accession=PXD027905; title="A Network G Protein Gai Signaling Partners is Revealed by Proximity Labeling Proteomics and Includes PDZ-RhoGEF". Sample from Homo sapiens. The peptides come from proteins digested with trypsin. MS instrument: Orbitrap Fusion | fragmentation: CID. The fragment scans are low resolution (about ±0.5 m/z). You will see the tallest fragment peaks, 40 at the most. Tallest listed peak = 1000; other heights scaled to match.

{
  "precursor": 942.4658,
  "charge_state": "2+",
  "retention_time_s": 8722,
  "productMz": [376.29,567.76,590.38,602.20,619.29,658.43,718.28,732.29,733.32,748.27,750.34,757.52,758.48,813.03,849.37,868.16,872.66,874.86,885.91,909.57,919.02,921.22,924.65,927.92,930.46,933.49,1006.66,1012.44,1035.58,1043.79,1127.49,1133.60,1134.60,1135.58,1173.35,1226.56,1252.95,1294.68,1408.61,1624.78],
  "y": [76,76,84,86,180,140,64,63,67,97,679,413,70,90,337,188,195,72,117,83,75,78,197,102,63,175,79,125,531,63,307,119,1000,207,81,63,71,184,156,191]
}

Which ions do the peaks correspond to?
590.38 is y5, 658.43 is b4, 732.29 is y6-H2O, 733.32 is y6-NH3, 750.34 is y6, 757.52 is b5, 758.48 is b5 iso1, 849.37 is y7, 872.66 is b6, 933.49 is parent-H2O 2+, 1012.44 is y8, 1035.58 is b7, 1127.49 is y9, 1134.60 is b8, 1135.58 is b8 iso1, 1226.56 is y10, 1294.68 is b9, 1408.61 is b10, 1624.78 is b12

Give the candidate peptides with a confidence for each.
(+229.16)-VTDLVDYVC(+57.02)NSEQL, high

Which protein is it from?
Remodeling and spacing factor 1 (RSF1, Q96T23), residues 1428 to 1441.

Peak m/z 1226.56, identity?
Ion y10 is the peak at m/z 1226.56: the last 10 residues (VDYVCNSEQL), charge 1+.

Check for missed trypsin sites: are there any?
No missed cleavages.

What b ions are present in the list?
b4, b5, b6, b7, b8, b9, b10 and b12.